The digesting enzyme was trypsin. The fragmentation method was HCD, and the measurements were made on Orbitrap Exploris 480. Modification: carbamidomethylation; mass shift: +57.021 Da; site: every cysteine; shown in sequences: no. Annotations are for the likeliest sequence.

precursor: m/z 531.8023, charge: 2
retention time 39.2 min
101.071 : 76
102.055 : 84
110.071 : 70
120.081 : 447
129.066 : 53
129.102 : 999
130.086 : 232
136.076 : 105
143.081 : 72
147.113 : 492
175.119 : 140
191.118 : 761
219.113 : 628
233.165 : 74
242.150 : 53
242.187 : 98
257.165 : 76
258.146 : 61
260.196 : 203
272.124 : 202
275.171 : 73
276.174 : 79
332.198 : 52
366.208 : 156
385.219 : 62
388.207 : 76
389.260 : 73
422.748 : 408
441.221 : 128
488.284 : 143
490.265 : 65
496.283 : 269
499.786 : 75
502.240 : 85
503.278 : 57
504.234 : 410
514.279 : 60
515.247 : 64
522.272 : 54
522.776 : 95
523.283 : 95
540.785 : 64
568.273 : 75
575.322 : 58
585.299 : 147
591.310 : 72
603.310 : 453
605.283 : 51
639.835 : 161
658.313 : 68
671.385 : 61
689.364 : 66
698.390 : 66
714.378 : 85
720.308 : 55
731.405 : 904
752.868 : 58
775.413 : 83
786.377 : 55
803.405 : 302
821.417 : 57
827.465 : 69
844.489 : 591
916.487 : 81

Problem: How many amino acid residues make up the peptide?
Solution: Its length is 9 residues.

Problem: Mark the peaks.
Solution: 147.113 -> y1 +K; 260.196 -> y2 +I; 488.284 -> y4 +NN; 603.310 -> y5 +D; 731.405 -> y6 +K; 366.208 -> y6^2; 844.489 -> y7 +I; 422.748 -> y7^2; 496.283 -> y8^2 +F; 219.113 -> b2 +AF; 332.198 -> b3 +I; 575.322 -> b5 +KD; 689.364 -> b6 +N; 803.405 -> b7 +N; 916.487 -> b8 +I; 129.102 -> y1-H2O; 130.086 -> y1-NH3; 242.187 -> y2-H2O; 585.299 -> y5-H2O; 714.378 -> y6-NH3; 827.465 -> y7-NH3; 786.377 -> b7-NH3; 191.118 -> a2; 775.413 -> a7; 523.283 -> precursor-NH3^2; 120.081 -> immonium F

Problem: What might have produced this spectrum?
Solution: AFIKDNNIK, very strong